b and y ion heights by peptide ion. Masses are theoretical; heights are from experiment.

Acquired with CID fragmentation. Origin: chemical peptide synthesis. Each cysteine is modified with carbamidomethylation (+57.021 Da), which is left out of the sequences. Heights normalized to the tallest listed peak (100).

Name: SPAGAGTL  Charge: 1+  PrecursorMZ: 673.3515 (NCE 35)
233.15,1.7 y2
256.13,6.9 b3
290.17,3.4 y3
313.15,13.8 b4
384.19,77.6 b5
418.23,41.4 y5
441.21,37.9 b6
489.27,36.2 y6
542.26,100.0 b7
586.32,15.5 y7

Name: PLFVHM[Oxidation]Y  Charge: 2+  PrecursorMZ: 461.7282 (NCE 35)
182.08,12.0 y1
211.14,36.0 b2
283.13,2.0 y4++
297.67,8.0 b5++
329.12,22.0 y2
356.66,1.0 y5++
358.21,16.0 b3
371.19,46.0 b6++
413.20,1.0 y6++
466.18,4.0 y3
565.24,15.0 y4
594.34,20.0 b5
712.31,100.0 y5
741.38,9.0 b6
825.40,13.0 y6

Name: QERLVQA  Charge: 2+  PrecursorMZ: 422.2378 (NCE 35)
218.11,13.3 y2
313.68,1.7 b5++
317.18,1.7 y3
377.71,68.3 b6++
414.21,100.0 b3
527.29,1.7 b4
586.37,3.3 y5
626.36,23.3 b5

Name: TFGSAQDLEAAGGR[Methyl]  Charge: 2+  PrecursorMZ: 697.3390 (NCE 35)
246.16,5.0 y2
249.12,13.0 b2
303.18,39.0 y3
306.14,7.0 b3
344.19,3.0 y7++
374.21,38.0 y4
393.18,7.0 b4
401.71,1.0 y8++
445.25,66.0 y5
464.21,11.0 b5
465.74,4.0 y9++
501.25,4.0 y10++
544.77,2.0 y11++
573.28,50.0 y12++
574.29,84.0 y6
592.27,14.0 b6
646.82,12.0 y13++
687.38,44.0 y7
707.30,8.0 b7
802.41,100.0 y8
820.38,14.0 b8
930.46,79.0 y9
949.43,19.0 b9
1001.50,44.0 y10
1020.46,13.0 b10
1088.53,20.0 y11
1091.50,18.0 b11
1145.55,79.0 y12
1148.52,3.0 b12
1205.54,2.0 b13

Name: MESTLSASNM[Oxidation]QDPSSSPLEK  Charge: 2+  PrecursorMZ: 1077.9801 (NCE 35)
486.29,19.0 y4
544.27,3.0 y10++
562.25,4.0 b5
573.32,16.0 y5
649.29,3.0 b6
660.36,9.0 y6
718.32,2.0 y13++
720.32,3.0 b7
747.39,3.0 y7
753.84,1.0 y14++
797.36,5.0 y15++
807.36,2.0 b8
844.44,100.0 y8
853.90,8.0 y16++
904.42,12.0 y17++
921.40,3.0 b9
947.94,13.0 y18++
959.47,23.0 y9
1012.46,3.0 y19++
1068.43,3.0 b10
1087.53,4.0 y10
1196.49,6.0 b11
1234.56,10.0 y11
1311.52,50.0 b12
1348.60,17.0 y12
1435.64,44.0 y13
1495.60,2.0 b14
1506.67,21.0 y14
1582.64,4.0 b15
1593.71,30.0 y15
1669.67,11.0 b16
1706.79,2.0 y16

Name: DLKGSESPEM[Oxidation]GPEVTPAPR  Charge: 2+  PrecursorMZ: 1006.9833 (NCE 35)
414.23,6.2 b4
440.26,37.5 y4
501.27,6.2 b5
541.31,43.8 y5
630.31,18.8 b6
640.38,21.9 y6
648.82,3.1 y12++
717.34,21.9 b7
828.88,3.1 y16++
866.47,21.9 y8
892.93,65.6 y17++
923.49,56.2 y9
943.44,12.5 b9
949.47,84.4 y18++
1070.53,21.9 y10
1090.47,9.4 b10
1147.49,6.2 b11
1199.57,6.2 y11
1296.63,100.0 y12
1373.59,9.4 b13
1383.66,59.4 y13
1472.66,21.9 b14
1512.70,12.5 y14
1573.71,15.6 b15
1599.73,9.4 y15
1656.75,34.4 y16
1741.79,6.2 b17

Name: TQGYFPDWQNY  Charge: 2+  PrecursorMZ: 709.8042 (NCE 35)
230.11,2.0 b2
287.14,4.0 b3
296.12,9.0 y2
424.18,8.0 y3
450.20,16.0 b4
597.27,62.0 b5
610.26,26.0 y4
694.32,7.0 b6
725.29,2.0 y5
809.35,10.0 b7
822.34,100.0 y6
969.41,28.0 y7
995.43,15.0 b8
1123.48,22.0 b9
1132.47,1.0 y8
1189.49,1.0 y9
1237.53,10.0 b10

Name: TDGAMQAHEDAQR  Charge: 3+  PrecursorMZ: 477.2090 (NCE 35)
217.08,17.0 b2
274.10,3.0 b3
345.14,4.0 b4
374.21,3.0 y3
378.18,8.0 y6++
406.67,2.0 b8++
413.69,8.0 y7++
471.19,41.0 b9++
528.71,1.0 b10++
543.24,78.0 y9++
564.22,4.0 b11++
578.76,11.0 y10++
604.24,1.0 b6
607.27,100.0 y11++
618.28,3.0 y5
628.25,2.0 b12++
664.79,21.0 y12++

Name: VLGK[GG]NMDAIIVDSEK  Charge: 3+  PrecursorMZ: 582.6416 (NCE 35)
213.16,10.0 b2
270.18,2.0 b3
276.16,2.0 y2
313.68,2.0 b5++
345.69,11.0 y6++
363.19,21.0 y3
379.20,2.0 b6++
402.23,13.0 y7++
436.72,9.0 b7++
437.75,10.0 y8++
472.24,15.0 b8++
478.21,26.0 y4
495.26,4.0 y9++
512.32,8.0 b4
528.78,57.0 b9++
560.78,13.0 y10++
577.28,30.0 y5
617.80,5.0 y11++
626.36,7.0 b5
634.86,7.0 b11++
690.37,100.0 y6
692.37,8.0 b12++
735.88,5.0 b13++
738.87,8.0 y12++
757.40,9.0 b6
767.38,52.0 y13++
800.41,4.0 b14++
803.45,15.0 y7
823.92,9.0 y14++
872.43,7.0 b7
874.49,11.0 y8
943.47,18.0 b8
989.51,4.0 y9
1056.55,16.0 b9

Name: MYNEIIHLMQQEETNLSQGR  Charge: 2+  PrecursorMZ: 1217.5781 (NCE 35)
409.15,2.0 b3
447.23,8.0 y4
538.20,7.0 b4
560.32,4.0 y5
637.31,1.0 b10++
645.31,2.0 y11++
651.28,8.0 b5
674.36,8.0 y6
710.83,1.0 y12++
764.36,5.0 b6
765.86,2.0 b12++
767.37,1.0 y13++
775.41,20.0 y7
830.38,12.0 b13++
835.90,21.0 y14++
880.90,2.0 b14++
892.44,12.0 y15++
901.42,29.0 b7
904.45,16.0 y8
948.98,6.0 y16++
994.47,3.0 b16++
1013.50,5.0 y17++
1014.51,57.0 b8
1033.49,22.0 y9
1037.98,2.0 b17++
1070.53,17.0 y18++
1102.01,2.0 b18++
1130.52,2.0 b19++
1145.55,30.0 b9
1161.55,22.0 y10
1273.61,19.0 b10
1289.61,29.0 y11
1401.67,15.0 b11
1420.65,94.0 y12
1530.71,13.0 b12
1533.73,63.0 y13
1659.75,13.0 b13
1670.79,100.0 y14
1760.80,2.0 b14
1783.88,28.0 y15
1874.84,5.0 b15
1896.96,3.0 y16
1987.93,9.0 b16

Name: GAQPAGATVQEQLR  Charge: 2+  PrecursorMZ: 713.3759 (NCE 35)
257.12,2.0 b3
288.20,1.0 y2
416.26,3.0 y3
425.21,4.0 b5
482.24,3.0 b6
536.79,2.0 y10++
545.30,5.0 y4
553.27,9.0 b7
585.32,100.0 y11++
649.35,12.0 y12++
654.32,3.0 b8
673.36,13.0 y5
753.39,5.0 b9
772.43,7.0 y6
873.48,17.0 y7
881.45,3.0 b10
944.52,6.0 y8
1001.54,14.0 y9
1010.49,2.0 b11
1072.57,2.0 y10
1138.55,2.0 b12
1169.63,41.0 y11
1251.63,3.0 b13

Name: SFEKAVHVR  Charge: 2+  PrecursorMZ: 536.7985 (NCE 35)
175.12,9.0 y1
235.11,19.0 b2
246.63,10.0 b4++
274.19,10.0 y2
355.23,19.0 y6++
364.15,10.0 b3
400.21,1.0 b7++
411.25,85.0 y3
419.75,25.0 y7++
492.25,8.0 b4
493.28,16.0 y8++
510.31,73.0 y4
563.28,17.0 b5
581.35,100.0 y5
662.35,16.0 b6
709.45,41.0 y6
799.41,11.0 b7
838.49,30.0 y7
898.48,16.0 b8

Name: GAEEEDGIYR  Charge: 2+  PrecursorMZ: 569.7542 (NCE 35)
175.12,13.0 y1
258.11,18.0 b3
312.16,5.0 y5++
338.18,100.0 y2
376.68,8.0 y6++
387.15,28.0 b4
441.20,19.0 y7++
451.27,38.0 y3
505.72,58.0 y8++
508.29,72.0 y4
516.19,41.0 b5
541.24,97.0 y9++
623.31,72.0 y5
631.22,34.0 b6
688.24,11.0 b7
752.36,67.0 y6
801.33,48.0 b8
881.40,46.0 y7
964.39,13.0 b9
1010.44,11.0 y8